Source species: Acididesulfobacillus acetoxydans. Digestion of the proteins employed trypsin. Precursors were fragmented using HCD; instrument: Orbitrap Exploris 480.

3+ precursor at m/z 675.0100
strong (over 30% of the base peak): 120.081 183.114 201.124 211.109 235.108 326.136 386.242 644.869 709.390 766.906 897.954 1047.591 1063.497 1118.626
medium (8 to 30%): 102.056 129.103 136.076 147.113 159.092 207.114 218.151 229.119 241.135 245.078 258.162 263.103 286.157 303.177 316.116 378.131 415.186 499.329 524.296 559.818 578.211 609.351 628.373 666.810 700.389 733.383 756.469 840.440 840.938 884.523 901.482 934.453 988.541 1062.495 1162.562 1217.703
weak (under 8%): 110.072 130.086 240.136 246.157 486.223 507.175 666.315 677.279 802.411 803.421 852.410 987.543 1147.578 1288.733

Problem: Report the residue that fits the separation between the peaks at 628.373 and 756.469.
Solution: Observed 128.096, residue mass 128.095, matched to lysine (K).

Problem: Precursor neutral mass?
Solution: 2022.008 Da, calculated as (m/z − 1.00728) × 3.

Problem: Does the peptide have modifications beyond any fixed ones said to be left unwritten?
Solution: No, none.

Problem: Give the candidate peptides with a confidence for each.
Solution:
- EVDFDEAVAYQKELPAAK [0.99]

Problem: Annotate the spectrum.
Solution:
a1	102.06
imm(F)	120.08
y1-H2O	129.10
y1-NH3	130.09
imm(Y)	136.08
y1	147.11
a2	201.12
int(AY-CO)	207.11
b2-H2O	211.11
y2	218.15
b2	229.12
int(AY)	235.11
int(PAA)	240.14
int(DE)	245.08
int(DF)	263.10
int(DEA)	316.12
b3-H2O	326.14
int(DFD)	378.13
y4	386.24
int(DEAV)	415.19
y5	499.33
int(DFDE)	507.18
y9 2+	524.30
y10 2+	559.82
y11 2+	609.35
y6	628.37
y12 2+	644.87
y13-H2O 2+	700.39
y13 2+	709.39
y7	756.47
y14 2+	766.91
y15 2+	840.44
y15 2+ iso1	840.94
y8	884.52
y16 2+	897.95
y9	1047.59
y10	1118.63
y11	1217.70
y12	1288.73

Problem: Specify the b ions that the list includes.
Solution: b2.

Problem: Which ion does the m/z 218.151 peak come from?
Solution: Ion: y2. m/z: 218.151. Corresponds to the last 2 residues (AK), charge 1+.

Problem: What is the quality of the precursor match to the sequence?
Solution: We calculate m/z 675.0055, so the error is +6.7 ppm.